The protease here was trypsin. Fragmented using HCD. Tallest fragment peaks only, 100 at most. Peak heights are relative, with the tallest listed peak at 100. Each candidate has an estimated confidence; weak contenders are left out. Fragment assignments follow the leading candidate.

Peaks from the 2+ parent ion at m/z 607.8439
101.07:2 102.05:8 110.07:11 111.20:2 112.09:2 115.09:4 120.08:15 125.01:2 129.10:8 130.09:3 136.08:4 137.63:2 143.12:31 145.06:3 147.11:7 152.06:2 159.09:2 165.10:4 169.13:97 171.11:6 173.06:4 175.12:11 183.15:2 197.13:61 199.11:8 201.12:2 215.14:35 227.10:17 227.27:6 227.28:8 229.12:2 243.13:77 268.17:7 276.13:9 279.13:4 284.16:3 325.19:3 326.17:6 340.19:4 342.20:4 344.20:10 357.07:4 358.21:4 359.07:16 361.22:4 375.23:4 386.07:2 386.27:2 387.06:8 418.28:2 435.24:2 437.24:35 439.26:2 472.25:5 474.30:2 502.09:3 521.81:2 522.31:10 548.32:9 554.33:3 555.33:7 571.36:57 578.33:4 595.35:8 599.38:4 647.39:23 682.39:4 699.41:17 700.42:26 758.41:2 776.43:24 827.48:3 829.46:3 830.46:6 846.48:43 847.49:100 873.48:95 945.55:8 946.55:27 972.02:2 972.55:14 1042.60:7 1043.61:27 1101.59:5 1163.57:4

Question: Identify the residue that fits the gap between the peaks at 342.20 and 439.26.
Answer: The gap comes to 97.06. The residue that fits is proline (P), residue mass 97.05.

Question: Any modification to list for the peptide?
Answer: No, none to report.

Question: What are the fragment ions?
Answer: 279.13 -> y2+, 435.24 -> y3+, 548.32 -> y4+, 647.39 -> y5+, 776.43 -> y6+, 873.48 -> y7+, 437.24 -> y7++, 972.55 -> y8+, 1101.59 -> y9+, 243.13 -> b2+, 342.20 -> b3+, 439.26 -> b4+, 215.14 -> a2+, 326.17 -> int(EVP), 595.35 -> int(PEVLR), 102.05 -> immonium E, 112.09 -> immonium R-NH3, 136.08 -> immonium Y

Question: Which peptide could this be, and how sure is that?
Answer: {"IEVPEVLRPY": 0.99}

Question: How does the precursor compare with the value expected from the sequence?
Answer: The theoretical m/z is 607.8426, which gives an error of +2.1 ppm.

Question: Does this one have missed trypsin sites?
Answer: No missed cleavages.